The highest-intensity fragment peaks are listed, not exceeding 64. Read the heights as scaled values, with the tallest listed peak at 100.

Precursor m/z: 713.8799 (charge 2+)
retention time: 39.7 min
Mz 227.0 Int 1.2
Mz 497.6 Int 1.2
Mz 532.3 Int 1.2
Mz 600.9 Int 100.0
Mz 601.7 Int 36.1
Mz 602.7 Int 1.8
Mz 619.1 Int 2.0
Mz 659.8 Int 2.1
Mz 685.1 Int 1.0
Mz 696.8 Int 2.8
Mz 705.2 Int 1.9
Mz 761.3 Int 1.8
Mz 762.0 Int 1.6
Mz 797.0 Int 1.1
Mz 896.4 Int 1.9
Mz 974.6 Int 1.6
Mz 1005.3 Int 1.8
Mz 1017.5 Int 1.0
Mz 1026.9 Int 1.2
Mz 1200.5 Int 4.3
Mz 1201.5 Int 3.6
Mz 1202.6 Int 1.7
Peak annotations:
600.9 → y10++
896.4 → b8
1200.5 → y10
1201.5 → y10 iso1
Potential peptides:
1) IIPVDETQNEIR, 90%
Modifications: none; Theoretical neutral mass: 1425.7464 Da; Precursor error: -0.8 ppm; Explained intensity: 64%; Order taken from the database: P3-Q8, N9-R12

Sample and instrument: Proteolysis: trypsin. Fragment ions were generated by CID. Expect fragment mass errors of up to 0.5 m/z.